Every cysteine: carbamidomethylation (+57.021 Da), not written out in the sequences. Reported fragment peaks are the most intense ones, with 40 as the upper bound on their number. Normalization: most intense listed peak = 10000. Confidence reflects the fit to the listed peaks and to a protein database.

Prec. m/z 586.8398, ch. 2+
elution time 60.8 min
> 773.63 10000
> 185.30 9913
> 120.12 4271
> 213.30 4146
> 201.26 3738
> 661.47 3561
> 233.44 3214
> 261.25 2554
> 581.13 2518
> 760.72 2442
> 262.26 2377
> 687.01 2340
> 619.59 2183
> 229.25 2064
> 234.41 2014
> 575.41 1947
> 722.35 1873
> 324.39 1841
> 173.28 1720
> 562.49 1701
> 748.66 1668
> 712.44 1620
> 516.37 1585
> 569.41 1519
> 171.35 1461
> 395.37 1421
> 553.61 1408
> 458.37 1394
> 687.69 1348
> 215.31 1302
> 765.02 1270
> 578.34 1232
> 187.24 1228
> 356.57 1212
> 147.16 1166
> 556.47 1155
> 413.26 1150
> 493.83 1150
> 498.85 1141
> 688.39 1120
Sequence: EVLAVVMAVNK
P(correct): 99%
PTMs: none; Calculated monoisotopic mass: 1171.6635 Da; Error: +1.3 ppm; Bond coverage: 6 of 10; Protein: Cone cGMP-specific 3',5'-cyclic phosphodiesterase subunit alpha' (Pde6c, Q91ZQ1); Location: 189-199; Measured neutral mass: 1171.665 Da
Peak labels: [(147.16, "y1"), (201.26, "a2"), (229.25, "b2"), (261.25, "y2"), (324.39, "b3-H2O"), (395.37, "b4-H2O"), (413.26, "b4"), (562.49, "y5"), (661.47, "y6")]

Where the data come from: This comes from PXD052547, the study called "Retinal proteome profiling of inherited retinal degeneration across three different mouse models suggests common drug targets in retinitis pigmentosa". Species of origin: Mus musculus. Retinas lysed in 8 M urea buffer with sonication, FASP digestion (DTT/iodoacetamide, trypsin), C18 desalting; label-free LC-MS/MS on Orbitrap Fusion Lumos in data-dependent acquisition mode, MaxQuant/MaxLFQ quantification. Experimental condition: material: retina; genotype: RhoP23H/WT heterozygous; health: retinitis pigmentosa model (autosomal dominant). The proteins underwent trypsin digestion. Run on Orbitrap Fusion Lumos, fragmented with HCD. Low-resolution MS/MS; allow 0.5 m/z on fragment masses.